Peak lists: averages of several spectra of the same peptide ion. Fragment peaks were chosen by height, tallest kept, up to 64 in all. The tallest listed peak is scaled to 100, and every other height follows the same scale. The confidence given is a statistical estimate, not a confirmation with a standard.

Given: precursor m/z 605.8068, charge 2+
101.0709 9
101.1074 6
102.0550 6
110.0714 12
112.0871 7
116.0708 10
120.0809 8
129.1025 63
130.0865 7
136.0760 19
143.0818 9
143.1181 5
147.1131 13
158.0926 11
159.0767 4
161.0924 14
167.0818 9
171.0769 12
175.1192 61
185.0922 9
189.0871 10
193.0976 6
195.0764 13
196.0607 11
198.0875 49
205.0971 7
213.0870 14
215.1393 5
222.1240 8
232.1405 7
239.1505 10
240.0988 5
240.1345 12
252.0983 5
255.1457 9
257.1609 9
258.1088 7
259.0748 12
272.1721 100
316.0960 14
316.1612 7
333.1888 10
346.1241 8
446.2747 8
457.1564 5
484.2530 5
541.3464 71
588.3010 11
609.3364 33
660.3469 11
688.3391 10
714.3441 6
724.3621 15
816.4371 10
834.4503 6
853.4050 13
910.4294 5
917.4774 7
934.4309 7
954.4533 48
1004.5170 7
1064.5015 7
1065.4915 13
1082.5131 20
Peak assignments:
101.0709  imm Q
101.1074  a1
102.0550  imm E
112.0871  imm R-NH3
136.0760  imm Y
158.0926  y1-NH3
175.1192  y1
232.1405  y2
239.1505  b2-H2O
240.1345  b2-NH3
257.1609  b2
316.1612  y3-NH3
333.1888  y3
346.1241  int. TED
446.2747  y4
609.3364  y5
724.3621  y6
853.4050  y7
954.4533  y8
1064.5015  y9-H2O
1065.4915  y9-NH3
1082.5131  y9
Proposed peptide: KQTEDYITGR (prob. 99%)
PTMs: none
Molecular formula: C51H83N15O19
Bonds covered: 9 of 9
Source protein: Phosphate import ATP-binding protein PstB (pstB, P0AAH0)
Position in protein: 246-255
Protein's organism: Escherichia coli
Residues the ladder does not order: none

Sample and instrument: Species of origin: Escherichia coli. MS2 fragmentation method: HCD.